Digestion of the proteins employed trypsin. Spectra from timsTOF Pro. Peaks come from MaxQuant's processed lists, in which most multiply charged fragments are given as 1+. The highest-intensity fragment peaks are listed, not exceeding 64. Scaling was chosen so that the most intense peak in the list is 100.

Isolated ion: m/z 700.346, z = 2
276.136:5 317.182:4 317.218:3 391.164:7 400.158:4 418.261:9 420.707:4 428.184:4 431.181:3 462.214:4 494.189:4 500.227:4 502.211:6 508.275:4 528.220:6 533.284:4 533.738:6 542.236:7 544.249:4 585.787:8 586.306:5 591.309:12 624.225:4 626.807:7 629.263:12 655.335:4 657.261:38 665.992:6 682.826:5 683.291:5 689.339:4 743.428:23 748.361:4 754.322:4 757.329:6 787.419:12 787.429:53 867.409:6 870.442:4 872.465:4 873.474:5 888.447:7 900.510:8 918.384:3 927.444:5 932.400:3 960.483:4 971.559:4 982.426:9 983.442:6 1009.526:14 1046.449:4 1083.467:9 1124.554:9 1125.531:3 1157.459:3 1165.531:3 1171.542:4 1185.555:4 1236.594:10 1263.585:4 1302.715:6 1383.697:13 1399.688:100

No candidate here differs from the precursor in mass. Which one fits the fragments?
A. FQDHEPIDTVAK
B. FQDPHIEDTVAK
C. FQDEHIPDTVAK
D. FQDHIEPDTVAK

FQDHEPIDTVAK, listed as A. Ion types: b and y; matched: 17 for A, 12 for B, 14 for C and 14 for D.

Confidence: secure, 99%
Peak identities: 276.136 (b2); 317.218 (y3); 391.164 (b3); 418.261 (y4); 500.227 (a4); 528.220 (b4); 533.284 (y5); 533.738 (b9-NH3²⁺); 542.236 (b9²⁺); 626.807 (y11²⁺); 629.263 (a5); 657.261 (b5); 743.428 (y7); 754.322 (b6); 867.409 (b7); 872.465 (y8); 982.426 (b8); 1009.526 (y9); 1083.467 (b9); 1124.554 (y10); 1165.531 (b10-NH3); 1399.688 (prec)